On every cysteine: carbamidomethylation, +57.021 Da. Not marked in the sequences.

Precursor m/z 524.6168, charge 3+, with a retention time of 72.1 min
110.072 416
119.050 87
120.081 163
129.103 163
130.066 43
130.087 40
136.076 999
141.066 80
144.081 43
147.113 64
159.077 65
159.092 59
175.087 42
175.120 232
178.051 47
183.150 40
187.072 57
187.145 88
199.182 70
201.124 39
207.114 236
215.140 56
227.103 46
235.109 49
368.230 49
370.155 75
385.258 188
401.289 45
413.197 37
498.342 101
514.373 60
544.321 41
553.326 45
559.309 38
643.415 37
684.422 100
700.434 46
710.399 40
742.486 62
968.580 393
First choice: YATMHPEVELLLR 99%
Modifications: none | Chemical formula: C71H114N18O20S | Cleavages seen: 8 of 12 | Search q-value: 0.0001 | Species: Kuenenia stuttgartiensis | Neutral mass: 1570.829 Da | Order not fixed by the main ion series: Y1-A2, T3-M4, P6-E7
Assignments: y1 +R 175.12 | y3 +LL 401.29 | y4 +L 514.37 | y5 +E 643.42 | y6 +V 742.49 | y8 +PE 968.58 | y9²⁺ +H 553.33 | b2 +YA 235.11 | y9-H2O²⁺ 544.32 | a2 207.11 | internal PE 227.10 | internal TMH 370.16 | immonium H 110.07 | immonium Y 136.08

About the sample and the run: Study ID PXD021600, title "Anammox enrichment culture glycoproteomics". Species in the dataset: Candidatus Kuenenia stuttgartensis and Candidatus Brocadia sapporoensis. The sample: material: enrichment culture biomass. The digestion used trypsin. For these measurements the instrument was Q Exactive and fragmentation was done by HCD.